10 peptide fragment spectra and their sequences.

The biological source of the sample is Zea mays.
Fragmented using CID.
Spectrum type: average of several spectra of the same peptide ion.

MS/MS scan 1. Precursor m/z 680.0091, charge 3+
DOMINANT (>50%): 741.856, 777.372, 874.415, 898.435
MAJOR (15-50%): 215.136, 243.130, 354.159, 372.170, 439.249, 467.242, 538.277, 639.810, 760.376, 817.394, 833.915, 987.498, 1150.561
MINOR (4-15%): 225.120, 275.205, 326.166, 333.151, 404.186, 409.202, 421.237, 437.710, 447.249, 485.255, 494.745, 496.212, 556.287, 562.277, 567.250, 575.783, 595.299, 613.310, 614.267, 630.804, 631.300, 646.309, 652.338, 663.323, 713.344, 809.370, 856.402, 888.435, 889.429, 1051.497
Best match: ELELAGFQYLGGPTDGDKK
Assignment confidence: secure, 99%
Alternative assignments: none
Intensity explained: 93%
Identified fragments:
y2: 275.205
y4: 447.249
y5: 562.277
y6: 663.323
y8: 817.394
y8(2+): 409.202
y9: 874.415
y9(2+): 437.710
y10: 987.498
y11: 1150.561
y11(2+): 575.783
y12(2+): 639.810
y13(2+): 713.344
y14(2+): 741.856
y15(2+): 777.372
y16(2+): 833.915
y17(2+): 898.435
b2: 243.130
b3: 372.170
b4: 485.255
b5: 556.287
b6: 613.310
b7: 760.376
b8: 888.435
b9: 1051.497
y9-18: 856.402
y12-18(2+): 630.804
y12-17(2+): 631.300
y17-18(2+): 889.429
b2-18: 225.120
b3-18: 354.159
b4-18: 467.242
b5-18: 538.277
b6-18: 595.299
a2: 215.136
internal GFQ: 333.151
internal AGFQ: 404.186
internal GFQY: 496.212
internal PTDGDK: 614.267

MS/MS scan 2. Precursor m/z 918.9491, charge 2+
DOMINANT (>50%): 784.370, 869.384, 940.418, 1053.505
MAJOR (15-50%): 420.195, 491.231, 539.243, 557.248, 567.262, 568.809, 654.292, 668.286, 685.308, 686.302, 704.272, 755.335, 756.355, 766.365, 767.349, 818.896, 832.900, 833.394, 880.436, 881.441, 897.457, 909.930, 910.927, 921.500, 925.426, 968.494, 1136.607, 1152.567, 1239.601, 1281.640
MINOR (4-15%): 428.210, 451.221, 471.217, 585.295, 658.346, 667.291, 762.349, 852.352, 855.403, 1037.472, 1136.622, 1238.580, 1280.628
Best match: EAINEQVIANTYANMR
Assignment confidence: secure, 98%
Alternative assignments: none
Intensity explained: 70%
Identified fragments:
y3: 420.195
y4: 491.231
y5: 654.292
y6: 755.335
y7: 869.384
y8: 940.418
y9: 1053.505
y10: 1152.567
y11: 1280.628
y13(2+): 762.349
y14(2+): 818.896
b4: 428.210
b5: 557.248
b6: 685.308
b7: 784.370
b8: 897.457
b9: 968.494
y7-17: 852.352
b5-18: 539.243
b6-18: 667.291
b6-17: 668.286
b7-18: 766.365
b7-17: 767.349
b8-17: 880.436
parent-18(2+): 909.930
internal NEQV: 471.217
b6+i: 686.302
y11+i: 1281.640

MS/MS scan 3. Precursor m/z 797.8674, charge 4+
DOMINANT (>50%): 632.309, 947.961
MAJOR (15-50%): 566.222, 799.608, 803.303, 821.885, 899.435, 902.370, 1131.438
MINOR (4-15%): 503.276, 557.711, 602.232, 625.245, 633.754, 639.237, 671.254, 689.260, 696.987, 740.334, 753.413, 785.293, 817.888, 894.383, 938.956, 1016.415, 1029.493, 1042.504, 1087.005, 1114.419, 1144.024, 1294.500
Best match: EHMGFSNVNDYPPSDTLELSSDHLIENK
Assignment confidence: probable, 90%
Alternative assignments: none
Intensity explained: 80%
Identified fragments:
y4: 503.276
y6: 753.413
y9: 1042.504
y16(2+): 899.435
y17(2+): 947.961
y17(3+): 632.309
y18(2+): 1029.493
y19(2+): 1087.005
y20(2+): 1144.024
b5: 602.232
b6: 689.260
b7: 803.303
b8: 902.370
b9: 1016.415
b10: 1131.438
b10(2+): 566.222
b11: 1294.500
y17-18(2+): 938.956
b6-18: 671.254
b7-18: 785.293
b10-17: 1114.419
b10-17(2+): 557.711
b11-17(2+): 639.237

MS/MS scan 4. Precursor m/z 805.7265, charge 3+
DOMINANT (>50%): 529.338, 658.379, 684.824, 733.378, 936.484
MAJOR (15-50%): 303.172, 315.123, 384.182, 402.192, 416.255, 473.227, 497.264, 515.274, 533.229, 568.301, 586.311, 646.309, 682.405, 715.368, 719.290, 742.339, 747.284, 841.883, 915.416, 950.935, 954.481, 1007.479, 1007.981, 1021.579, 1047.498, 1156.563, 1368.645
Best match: GGSTVIAFAQDPDGYMFELIQR
Assignment confidence: secure, 99%
Alternative assignments: none
Intensity explained: 82%
Identified fragments:
y2: 303.172
y3: 416.255
y4: 529.338
y5: 658.379
y7: 936.484
y9: 1156.563
y11: 1368.645
y11(2+): 684.824
y12(2+): 742.339
y14(2+): 841.883
y15(2+): 915.416
y16(2+): 950.935
y17(2+): 1007.479
b5: 402.192
b6: 515.274
b7: 586.311
b8: 733.378
b11: 1047.498
b5-18: 384.182
b6-18: 497.264
b7-18: 568.301
b8-18: 715.368
internal AQD: 315.123
y17(2+)+i: 1007.981

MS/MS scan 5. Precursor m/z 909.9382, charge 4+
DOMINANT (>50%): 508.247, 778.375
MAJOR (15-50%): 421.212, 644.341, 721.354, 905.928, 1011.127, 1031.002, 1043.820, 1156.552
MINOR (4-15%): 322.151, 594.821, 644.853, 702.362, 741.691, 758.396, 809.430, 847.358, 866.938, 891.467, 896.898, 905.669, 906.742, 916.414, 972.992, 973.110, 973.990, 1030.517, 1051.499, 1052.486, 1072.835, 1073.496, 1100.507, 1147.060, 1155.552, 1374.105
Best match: EHDKPIQQVLVDLTDGGVDYSFEC[Carbamidomethyl]IGNVSVM[Oxidation]R
Assignment confidence: probable, 90%
Alternative assignments: none
Intensity explained: 79%
Identified fragments:
y2: 322.151
y3: 421.212
y4: 508.247
y6: 721.354
y7: 778.375
y8: 891.467
y9: 1051.499
b10(2+): 594.821
b11(2+): 644.341
b13(2+): 758.396
b18(2+): 972.992
b19(2+): 1030.517
b20(3+): 741.691
b21(2+): 1155.552
b28(3+): 1043.820
b29(3+): 1072.835
y16-17(2+): 916.414
b6-18: 702.362
b21-17(2+): 1147.060
parent-17(4+): 905.669
b11(2+)+i: 644.853
parent-17(4+)+i: 905.928
b19(2+)+i: 1031.002
y9+i: 1052.486

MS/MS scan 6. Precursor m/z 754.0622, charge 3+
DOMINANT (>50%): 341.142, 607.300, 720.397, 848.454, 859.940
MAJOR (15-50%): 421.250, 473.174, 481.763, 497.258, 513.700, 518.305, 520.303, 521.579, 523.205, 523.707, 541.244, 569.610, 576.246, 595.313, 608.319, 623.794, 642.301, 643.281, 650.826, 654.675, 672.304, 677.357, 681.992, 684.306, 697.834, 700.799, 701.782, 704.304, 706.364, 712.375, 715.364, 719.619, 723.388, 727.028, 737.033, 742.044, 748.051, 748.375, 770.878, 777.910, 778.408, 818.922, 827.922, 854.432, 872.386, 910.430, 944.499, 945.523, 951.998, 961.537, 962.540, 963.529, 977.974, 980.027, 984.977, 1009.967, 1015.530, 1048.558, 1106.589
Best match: ETAGALYHQQLSLQLADFVR
Assignment confidence: probable, 90%
Alternative assignments: none
Intensity explained: 45%
Identified fragments:
y3: 421.250
y5: 607.300
y6: 720.397
y7: 848.454
y8: 961.537
y9: 1048.558
y13(2+): 777.910
y17(2+): 980.027
y18(2+): 1015.530
y18(3+): 677.357
b14(2+): 770.878
y8-17: 944.499
b4-18: 341.142
b10-18(2+): 541.244
b13-18(2+): 697.834
b15-17(2+): 818.922
b16-17(2+): 854.432
b18-18(2+): 984.977
parent-18(3+): 748.051
parent-17(3+): 748.375
y13(2+)+i: 778.408
y8+i: 962.540
y8+2i: 963.529

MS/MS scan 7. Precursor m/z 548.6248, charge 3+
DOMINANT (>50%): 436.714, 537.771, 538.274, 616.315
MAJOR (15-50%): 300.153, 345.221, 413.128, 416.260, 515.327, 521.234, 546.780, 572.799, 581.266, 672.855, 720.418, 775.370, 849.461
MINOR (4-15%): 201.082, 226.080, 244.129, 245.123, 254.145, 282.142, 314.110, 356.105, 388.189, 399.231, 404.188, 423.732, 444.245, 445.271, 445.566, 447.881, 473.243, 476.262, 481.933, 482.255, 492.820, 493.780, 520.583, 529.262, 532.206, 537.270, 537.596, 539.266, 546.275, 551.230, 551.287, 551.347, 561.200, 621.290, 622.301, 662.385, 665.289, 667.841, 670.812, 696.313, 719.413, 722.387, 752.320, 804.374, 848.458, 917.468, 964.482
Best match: EAVLSGVALEDEQRK
Assignment confidence: probable, 90%
Alternative assignments: none
Intensity explained: 20%
Identified fragments:
y6: 804.374
y7: 917.468
y10(2+): 572.799
y11(2+): 616.315
y12(2+): 672.855
y13(2+): 722.387
y13(3+): 481.933
b2: 201.082
b3: 300.153
b3-18: 282.142
b5-18: 482.255

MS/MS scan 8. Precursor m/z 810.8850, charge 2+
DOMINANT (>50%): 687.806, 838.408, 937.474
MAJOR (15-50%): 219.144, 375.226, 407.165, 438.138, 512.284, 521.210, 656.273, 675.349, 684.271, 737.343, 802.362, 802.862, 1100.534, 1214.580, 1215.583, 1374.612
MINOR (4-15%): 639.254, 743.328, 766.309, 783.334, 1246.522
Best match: FVC[Carbamidomethyl]NYVYYHSLR
Assignment confidence: secure, 99%
Alternative assignments: none
Intensity explained: 96%
Identified fragments:
y3: 375.226
y4: 512.284
y5: 675.349
y6: 838.408
y7: 937.474
y8: 1100.534
y9: 1214.580
y10: 1374.612
y10(2+): 687.806
y11(2+): 737.343
b3: 407.165
b4: 521.210
b5: 684.271
b6: 783.334
b9: 1246.522
b6-17: 766.309
a2: 219.144
a5: 656.273
parent-17(2+): 802.362
internal C[Carbamidomethyl]NY: 438.138
parent-17(2+)+i: 802.862
y9+i: 1215.583

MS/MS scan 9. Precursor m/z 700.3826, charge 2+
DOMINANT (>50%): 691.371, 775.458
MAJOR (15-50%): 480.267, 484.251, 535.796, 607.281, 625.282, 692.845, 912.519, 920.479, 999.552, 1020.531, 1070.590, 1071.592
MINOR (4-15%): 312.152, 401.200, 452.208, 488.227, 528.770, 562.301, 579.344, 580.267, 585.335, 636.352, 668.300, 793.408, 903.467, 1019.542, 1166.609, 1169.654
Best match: ETVASHPVVVFSK
Assignment confidence: secure, 99%
Alternative assignments: none
Intensity explained: 77%
Identified fragments:
y5: 579.344
y7: 775.458
y8: 912.519
y9: 999.552
y10: 1070.590
y10(2+): 535.796
y11: 1169.654
y11(2+): 585.335
b4: 401.200
b5: 488.227
b6: 625.282
b9: 920.479
b10: 1019.542
b11: 1166.609
b3-18: 312.152
b6-18: 607.281
parent-18(2+): 691.371
y10+i: 1071.592

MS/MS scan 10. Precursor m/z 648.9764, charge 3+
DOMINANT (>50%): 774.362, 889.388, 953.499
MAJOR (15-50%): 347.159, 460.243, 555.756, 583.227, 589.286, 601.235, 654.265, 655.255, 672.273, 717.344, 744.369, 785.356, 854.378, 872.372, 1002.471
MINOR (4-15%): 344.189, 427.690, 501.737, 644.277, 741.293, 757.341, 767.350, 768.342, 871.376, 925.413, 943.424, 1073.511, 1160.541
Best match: EELNDAISALDGQELDGR
Assignment confidence: secure, 99%
Alternative assignments: none
Intensity explained: 78%
Identified fragments:
y3: 347.159
y4: 460.243
y5: 589.286
y6: 717.344
y7: 774.362
y8: 889.388
y9: 1002.471
y9(2+): 501.737
y10: 1073.511
y11: 1160.541
b5: 601.235
b6: 672.273
b7: 785.356
b9: 943.424
y7-17: 757.341
y8-18: 871.376
b5-18: 583.227
b6-18: 654.265
b6-17: 655.255
b7-18: 767.350
b7-17: 768.342
b8-18: 854.378
b9-18: 925.413
a6: 644.277